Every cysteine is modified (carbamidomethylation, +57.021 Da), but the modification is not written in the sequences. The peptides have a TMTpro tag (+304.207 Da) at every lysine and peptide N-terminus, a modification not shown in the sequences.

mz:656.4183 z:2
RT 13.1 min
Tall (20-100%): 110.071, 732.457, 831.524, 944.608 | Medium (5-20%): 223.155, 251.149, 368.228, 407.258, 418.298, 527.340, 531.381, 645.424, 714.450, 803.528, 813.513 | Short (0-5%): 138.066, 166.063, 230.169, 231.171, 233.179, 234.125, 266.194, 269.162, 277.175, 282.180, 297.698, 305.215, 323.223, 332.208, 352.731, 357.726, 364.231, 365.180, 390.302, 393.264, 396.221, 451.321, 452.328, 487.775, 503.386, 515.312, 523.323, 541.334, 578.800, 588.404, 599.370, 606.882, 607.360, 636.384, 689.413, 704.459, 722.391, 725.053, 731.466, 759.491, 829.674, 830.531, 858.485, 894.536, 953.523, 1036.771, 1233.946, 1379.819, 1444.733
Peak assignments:
y2	231.171
y3	368.228
y9	894.536
b1	418.298
b2	531.381
b3	588.404
b4	645.424
b5	732.457
b6	831.524
b7	944.608
b8++	541.334
b5-H2O	714.450
b6-H2O	813.513
a1	390.302
a2	503.386
a5	704.459
a6	803.528
int. LH-CO	223.155
int. LH	251.149
int. LHL	364.231
immonium H	110.071
cleaved tag	305.215
Candidate: ILGGSVLHLV
How sure: confident
PTMs: only the fixed ones
Elemental formula: C55[13C]7H107N13[15N]2O15
Monoisotopic mass: 1310.8247 Da
Mass error: -2.0 ppm
Matched intensity: 80%
Bonds covered: 8 of 9
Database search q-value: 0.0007
Protein: Ubiquitin-like protein NEDD8 (NEDD8, Q15843)
Organism: Homo sapiens
Neutral mass: 1310.822 Da
Termini: one end was not made by the enzyme
Order not shown by the fragments: L9-V10

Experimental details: Sample species: Homo sapiens. The sample: run type: fraction series; material: spinal cord tissue; extract: high-pH reversed-phase peptide fraction; fraction: 28. Protein cleavage by trypsin. Which instrument and fragmentation? Orbitrap Astral and HCD.